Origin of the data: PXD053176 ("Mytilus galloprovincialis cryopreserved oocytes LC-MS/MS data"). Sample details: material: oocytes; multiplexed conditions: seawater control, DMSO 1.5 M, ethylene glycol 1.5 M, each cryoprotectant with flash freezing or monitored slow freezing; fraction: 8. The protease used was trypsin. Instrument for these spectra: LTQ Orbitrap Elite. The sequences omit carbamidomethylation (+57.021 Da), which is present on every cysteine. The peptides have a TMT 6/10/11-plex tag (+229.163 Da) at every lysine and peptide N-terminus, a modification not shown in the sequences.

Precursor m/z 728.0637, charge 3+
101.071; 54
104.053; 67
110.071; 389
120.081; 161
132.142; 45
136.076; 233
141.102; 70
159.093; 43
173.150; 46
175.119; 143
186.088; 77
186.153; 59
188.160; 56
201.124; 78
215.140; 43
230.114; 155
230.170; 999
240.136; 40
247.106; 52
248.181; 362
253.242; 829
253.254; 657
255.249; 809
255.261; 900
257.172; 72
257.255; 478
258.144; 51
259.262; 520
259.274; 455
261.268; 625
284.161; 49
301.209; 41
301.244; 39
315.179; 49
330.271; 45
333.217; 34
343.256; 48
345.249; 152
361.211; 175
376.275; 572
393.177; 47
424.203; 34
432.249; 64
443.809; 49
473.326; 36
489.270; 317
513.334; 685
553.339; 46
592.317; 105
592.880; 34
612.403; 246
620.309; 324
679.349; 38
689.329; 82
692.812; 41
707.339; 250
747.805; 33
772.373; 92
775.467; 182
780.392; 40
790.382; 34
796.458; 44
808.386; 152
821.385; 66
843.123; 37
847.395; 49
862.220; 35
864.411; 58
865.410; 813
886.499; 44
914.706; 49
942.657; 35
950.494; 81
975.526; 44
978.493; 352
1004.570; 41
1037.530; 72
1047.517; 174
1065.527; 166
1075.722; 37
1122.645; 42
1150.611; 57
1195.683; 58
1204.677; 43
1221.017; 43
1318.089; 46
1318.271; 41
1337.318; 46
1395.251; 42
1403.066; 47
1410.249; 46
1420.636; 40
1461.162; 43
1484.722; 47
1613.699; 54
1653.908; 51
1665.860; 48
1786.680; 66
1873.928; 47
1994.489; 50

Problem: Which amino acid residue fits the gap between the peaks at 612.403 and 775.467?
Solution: It works out to 163.064, which fits tyrosine (Y) (residue mass 163.063).

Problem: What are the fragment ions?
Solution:
m/z 376.275: y1
m/z 513.334: y2
m/z 257.172: y2++
m/z 612.403: y3
m/z 775.467: y4
m/z 1004.570: y6
m/z 1204.677: y8
m/z 361.211: b1
m/z 432.249: b2
m/z 489.270: b3
m/z 620.309: b4
m/z 707.339: b5
m/z 808.386: b6
m/z 865.410: b7
m/z 978.493: b8
m/z 1065.527: b9
m/z 886.499: y5-NH3
m/z 689.329: b5-H2O
m/z 790.382: b6-H2O
m/z 847.395: b7-H2O
m/z 1047.517: b9-H2O
m/z 333.217: a1
m/z 592.317: a4
m/z 679.349: a5
m/z 780.392: a6
m/z 950.494: a8
m/z 1037.530: a9
m/z 240.136: int(GLS-H2O)
m/z 258.144: int(GLS)
m/z 393.177: int(TQY)
m/z 101.071: imm. Q
m/z 104.053: imm. M
m/z 110.071: imm. H
m/z 136.076: imm. Y
m/z 230.170: intact tag

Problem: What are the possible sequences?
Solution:
1) MAGMSTGLSLTQYVHK, very high, 99%